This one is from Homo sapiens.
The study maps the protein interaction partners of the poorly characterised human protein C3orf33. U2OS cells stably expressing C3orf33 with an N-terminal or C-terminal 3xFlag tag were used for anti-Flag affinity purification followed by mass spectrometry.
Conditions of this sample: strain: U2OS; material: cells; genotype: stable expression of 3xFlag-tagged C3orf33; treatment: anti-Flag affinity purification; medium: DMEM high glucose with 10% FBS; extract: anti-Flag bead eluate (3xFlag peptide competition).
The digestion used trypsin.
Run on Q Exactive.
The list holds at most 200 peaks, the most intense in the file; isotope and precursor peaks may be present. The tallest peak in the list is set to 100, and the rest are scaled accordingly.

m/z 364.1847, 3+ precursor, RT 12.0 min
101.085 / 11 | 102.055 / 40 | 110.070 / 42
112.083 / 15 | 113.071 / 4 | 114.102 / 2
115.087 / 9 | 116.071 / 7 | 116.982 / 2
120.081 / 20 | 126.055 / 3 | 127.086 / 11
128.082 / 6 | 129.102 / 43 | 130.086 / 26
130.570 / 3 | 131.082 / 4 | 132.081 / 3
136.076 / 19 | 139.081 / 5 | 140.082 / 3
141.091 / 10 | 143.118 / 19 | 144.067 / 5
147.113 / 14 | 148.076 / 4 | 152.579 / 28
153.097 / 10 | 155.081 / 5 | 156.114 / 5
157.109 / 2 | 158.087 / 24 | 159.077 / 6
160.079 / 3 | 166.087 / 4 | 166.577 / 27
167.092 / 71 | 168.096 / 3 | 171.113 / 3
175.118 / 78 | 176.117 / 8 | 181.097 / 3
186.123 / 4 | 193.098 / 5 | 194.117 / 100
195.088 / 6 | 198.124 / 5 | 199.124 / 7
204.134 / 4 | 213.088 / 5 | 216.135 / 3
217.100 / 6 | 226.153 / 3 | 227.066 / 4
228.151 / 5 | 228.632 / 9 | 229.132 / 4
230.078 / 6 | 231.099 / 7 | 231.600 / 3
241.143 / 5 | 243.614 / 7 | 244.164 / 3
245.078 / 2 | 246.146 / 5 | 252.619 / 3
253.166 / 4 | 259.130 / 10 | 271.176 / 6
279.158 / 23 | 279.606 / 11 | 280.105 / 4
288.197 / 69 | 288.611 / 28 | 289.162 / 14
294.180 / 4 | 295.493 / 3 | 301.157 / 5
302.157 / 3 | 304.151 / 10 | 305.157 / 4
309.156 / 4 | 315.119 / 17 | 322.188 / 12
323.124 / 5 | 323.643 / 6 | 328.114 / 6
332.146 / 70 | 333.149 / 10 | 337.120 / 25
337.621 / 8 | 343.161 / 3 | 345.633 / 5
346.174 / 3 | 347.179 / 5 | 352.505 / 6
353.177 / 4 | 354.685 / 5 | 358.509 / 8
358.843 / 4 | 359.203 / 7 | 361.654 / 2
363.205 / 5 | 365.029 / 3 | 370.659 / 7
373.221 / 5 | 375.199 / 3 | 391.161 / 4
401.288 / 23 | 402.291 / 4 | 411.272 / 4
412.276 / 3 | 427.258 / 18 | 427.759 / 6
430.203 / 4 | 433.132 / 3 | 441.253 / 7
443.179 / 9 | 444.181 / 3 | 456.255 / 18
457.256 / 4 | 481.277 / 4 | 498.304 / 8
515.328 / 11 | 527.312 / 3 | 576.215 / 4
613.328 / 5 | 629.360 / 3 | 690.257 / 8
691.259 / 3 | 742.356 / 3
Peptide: H(cam)HEDNLLR (low, 40%); alternatively (cam)-HHEDNLLR (very low, 25%); alternatively HH(cam)EDNLLR (very low, 25%)
Protein match: U5 small nuclear ribonucleoprotein 200 kDa helicase (SNRNP200, O75643)
Organism: Homo sapiens
Neutral mass: 1089.532 Da
Annotation for the leading candidate:
y1 175.118
a1 167.092
b2 332.146
H immonium 110.070
E immonium 102.055
b4(2+) 288.611
b2(2+) 166.577
b5-NH3(2+) 337.120
y3 401.288
b4-H2O(2+) 279.606
y4 515.328
a2 304.151
b2 isotope 333.149
b3-H2O 443.179
p-NH3(3+) 358.509
y4-NH3 498.304
b5-NH3(2+) isotope 337.621
b5 690.257
b3(2+) 231.099
y2-NH3 271.176
internal DN 230.078
b5(2+) 345.633
y5-NH3 613.328
y3 isotope 402.291
internal ED-H2O 227.066
b4 576.215
b4-H2O(2+) isotope 280.105
a2 isotope 305.157
p-NH3(3+) isotope 358.843
b5 isotope 691.259
a1 isotope 168.096
b3(2+) isotope 231.600
b3-H2O isotope 444.181
internal DNL 343.161
y1-H2O 157.109
internal ED 245.078